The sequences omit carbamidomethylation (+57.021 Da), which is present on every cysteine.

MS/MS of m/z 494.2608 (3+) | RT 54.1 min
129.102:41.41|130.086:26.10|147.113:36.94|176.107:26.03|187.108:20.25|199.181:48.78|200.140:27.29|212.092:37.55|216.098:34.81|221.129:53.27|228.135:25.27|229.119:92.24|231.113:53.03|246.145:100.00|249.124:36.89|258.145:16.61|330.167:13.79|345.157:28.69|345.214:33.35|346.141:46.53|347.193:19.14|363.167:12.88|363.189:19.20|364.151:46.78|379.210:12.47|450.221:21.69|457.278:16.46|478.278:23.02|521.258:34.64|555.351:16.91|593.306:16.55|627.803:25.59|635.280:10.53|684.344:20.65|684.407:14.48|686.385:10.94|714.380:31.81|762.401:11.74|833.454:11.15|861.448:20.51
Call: IISRDEFVASSEK
Match confidence: confident
Chemical formula: C64H105N17O23 | Error: +2.5 ppm | Cleavages seen: 8 of 12 | Source protein: adenosylhomocysteine nucleosidase (mtnN, D5RA59) | Species: Fusobacterium nucleatum | Order not fixed by the main ion series: S3-E6, S11-E12
Ion assignments:
  199.181 a_2
  129.102 y_1-H2O
  147.113 y_1
  521.258 y_5
  714.380 b_6
  130.086 y_1-NH3
  627.803 y_11^2
  450.221 y_4
  684.344 y_12^2
  861.448 b_7
  363.189 y_3
  258.145 y_2-H2O
  833.454 a_7
  686.385 a_6

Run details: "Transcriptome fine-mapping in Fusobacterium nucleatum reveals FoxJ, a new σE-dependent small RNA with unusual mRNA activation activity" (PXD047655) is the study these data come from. Origin (species): Fusobacterium nucleatum subsp. nucleatum ATCC 23726. Sample details: strain: ATCC 23726; material: cells; genome: NZ_CP028109.1. Protease for the digest: trypsin. Instrument and fragmentation method: Orbitrap Fusion, HCD.